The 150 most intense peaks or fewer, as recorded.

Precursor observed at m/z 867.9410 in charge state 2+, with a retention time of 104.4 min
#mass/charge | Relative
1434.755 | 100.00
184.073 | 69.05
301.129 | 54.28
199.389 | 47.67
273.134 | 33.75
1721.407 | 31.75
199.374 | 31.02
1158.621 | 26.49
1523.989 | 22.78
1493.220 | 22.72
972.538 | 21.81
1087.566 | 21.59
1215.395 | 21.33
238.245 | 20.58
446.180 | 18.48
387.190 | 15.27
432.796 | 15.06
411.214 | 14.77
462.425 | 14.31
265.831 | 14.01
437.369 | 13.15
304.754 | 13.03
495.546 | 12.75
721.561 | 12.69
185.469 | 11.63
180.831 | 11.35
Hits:
* HYYLADEATVAAAIAR: 90%
Chemical formula: C78H119N21O24; Monoisotopic mass: 1733.8737 Da; Explained intensity: 40%; Cleavages seen: 4 of 15; From protein: 2,3-bisphosphoglycerate-dependent phosphoglycerate mutase (Smp_096760, G4VJD5); Location: 227-242; Species: Schistosoma mansoni; Neutral mass: 1733.867 Da; Order taken from the database: H1-Y2, Y3-L4, E7-R16
Identified fragments: y14 at 1434.755; b2 at 301.129; a2 at 273.134; y12 at 1158.621; y10 at 972.538; y11 at 1087.566; b3-H2O at 446.180

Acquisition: Sample: Schistosoma mansoni. Dissected worm fragments were sonicated, denatured with RapiGest, reduced, alkylated and trypsin-digested; 700 ng of peptides per run were separated over a 90 min gradient on a Q Exactive HF in positive mode with Top16 DDA. The sample: material: esophageal fragment of adult worm; time: adult, 45 days after mouse infection. Enzyme: trypsin. What were the spectra measured on? Q Exactive HF.